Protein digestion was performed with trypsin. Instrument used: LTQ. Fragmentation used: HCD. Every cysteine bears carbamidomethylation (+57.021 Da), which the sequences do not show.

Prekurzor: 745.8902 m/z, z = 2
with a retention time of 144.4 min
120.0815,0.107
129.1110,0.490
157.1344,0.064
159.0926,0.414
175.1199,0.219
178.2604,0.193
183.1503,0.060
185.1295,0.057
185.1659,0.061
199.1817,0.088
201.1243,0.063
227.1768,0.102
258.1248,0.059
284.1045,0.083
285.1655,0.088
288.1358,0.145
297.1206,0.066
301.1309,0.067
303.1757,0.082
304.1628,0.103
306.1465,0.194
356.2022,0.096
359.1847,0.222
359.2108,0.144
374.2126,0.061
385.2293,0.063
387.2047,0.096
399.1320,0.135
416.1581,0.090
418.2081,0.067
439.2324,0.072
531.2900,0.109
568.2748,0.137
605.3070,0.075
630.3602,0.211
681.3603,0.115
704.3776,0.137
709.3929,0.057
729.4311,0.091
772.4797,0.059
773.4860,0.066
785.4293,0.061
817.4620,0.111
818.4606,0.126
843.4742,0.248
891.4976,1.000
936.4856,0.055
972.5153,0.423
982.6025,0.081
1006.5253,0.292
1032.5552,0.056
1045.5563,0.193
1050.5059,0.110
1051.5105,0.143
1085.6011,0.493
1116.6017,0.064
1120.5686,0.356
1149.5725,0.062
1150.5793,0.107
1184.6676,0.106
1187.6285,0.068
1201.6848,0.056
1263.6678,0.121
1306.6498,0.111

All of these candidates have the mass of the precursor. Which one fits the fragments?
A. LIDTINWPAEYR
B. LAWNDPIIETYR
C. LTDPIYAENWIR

LAWNDPIIETYR, option B. Matched b and y ions per candidate: 3 for A, 9 for B and 1 for C.

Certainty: 99%
Peak assignments: 891.4976 y7, 159.0926 imm(W), 1120.5686 y9, 1006.5253 y8, 175.1199 y1, 568.2748 y4, 681.3603 y5, 1306.6498 y10, 416.1581 int(WND), 439.2324 y3, 157.1344 a2, 185.1295 b2